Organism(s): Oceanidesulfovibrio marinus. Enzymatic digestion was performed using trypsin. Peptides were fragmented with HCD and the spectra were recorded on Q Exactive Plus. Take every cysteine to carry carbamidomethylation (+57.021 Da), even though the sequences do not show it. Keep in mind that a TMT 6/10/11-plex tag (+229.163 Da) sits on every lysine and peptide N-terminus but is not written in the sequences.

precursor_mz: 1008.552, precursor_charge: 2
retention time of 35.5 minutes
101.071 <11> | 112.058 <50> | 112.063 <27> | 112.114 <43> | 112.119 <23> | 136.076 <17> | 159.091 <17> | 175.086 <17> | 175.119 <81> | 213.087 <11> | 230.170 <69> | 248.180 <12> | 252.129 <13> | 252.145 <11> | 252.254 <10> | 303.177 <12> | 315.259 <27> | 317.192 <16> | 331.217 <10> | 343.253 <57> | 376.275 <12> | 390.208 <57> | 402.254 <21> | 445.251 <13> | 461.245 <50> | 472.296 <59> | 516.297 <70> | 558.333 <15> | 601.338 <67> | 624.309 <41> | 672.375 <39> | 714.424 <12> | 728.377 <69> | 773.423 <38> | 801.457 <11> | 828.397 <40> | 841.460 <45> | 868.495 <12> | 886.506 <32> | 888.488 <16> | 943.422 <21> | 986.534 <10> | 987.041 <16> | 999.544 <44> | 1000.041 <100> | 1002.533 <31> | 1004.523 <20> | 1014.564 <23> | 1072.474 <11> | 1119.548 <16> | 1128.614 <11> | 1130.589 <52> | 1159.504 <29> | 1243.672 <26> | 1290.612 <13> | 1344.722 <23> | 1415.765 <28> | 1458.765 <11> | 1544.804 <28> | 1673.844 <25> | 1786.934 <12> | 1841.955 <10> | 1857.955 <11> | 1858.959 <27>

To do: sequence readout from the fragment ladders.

The neutral mass of the precursor (m/z 1008.552, 2+) is 2015.089 Da.

y-ion ladder, read starting at the C-terminus, from H2O plus a proton (19.018):
y1 175.119: +156.101 = R
y3 317.192: +142.073 = possibly A + A
y4 445.251: +128.059 = Q
y5 558.333: +113.082 = L/I
y 714.424: +156.091 = a mass that would fit R, or G + V
y 801.457: +87.033 = S
y 888.488: +87.031 = S
y 1002.533: +114.045 = N
y 1130.589: +128.056 = Q
y 1243.672: +113.083 = L/I
y 1344.722: +101.050 = T
y 1415.765: +71.043 = A
y 1544.804: +129.039 = E
y 1673.844: +129.040 = E
Interval from the last y ion to the full peptide (MH+): 342.25 = L/I with the terminal +229.16

The b ions, taken from the N-terminus, build up from a proton (1.007):
b1 343.253: +342.246 = L/I with the terminal +229.16
b2 472.296: +129.043 = E
b3 601.338: +129.042 = E
b4 672.375: +71.037 = A
b5 773.423: +101.048 = T
b6 886.506: +113.083 = L/I
b7 1014.564: +128.058 = Q
b8 1128.614: +114.050 = N
b 1458.765: +330.151 = unidentified residues

Putting the steps together: LEEATLQNSS<gap 156.091>LQ<gap 142.073>R. This is not a full sequence. Mass does not tell L from I, so L stands for either.

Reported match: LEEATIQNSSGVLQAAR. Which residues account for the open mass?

156.091 = GV (calculated 156.090)
142.073 = AA (calculated 142.074)
Its calculated mass is 2015.085 Da, and the precursor gives 2015.089.

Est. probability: 99%
Marked peaks: precursor-NH3++ 1000.04; y1 175.12; cleaved tag 230.17; b3 601.34; b2 472.30; b1 343.25; y11 1130.59; precursor-H2O++ 999.54; b4 672.38; b5 773.42; b6 886.51; y10 1002.53; y15 1544.80; y14 1415.77; a1 315.26; y12 1243.67; y16 1673.84; b7 1014.56; y13 1344.72; y9 888.49; y3 317.19; y5 558.33; y4 445.25; b6-H2O 868.50; y7 714.42; b8 1128.61; b12 1458.77; Imm-Q 101.07; y8 801.46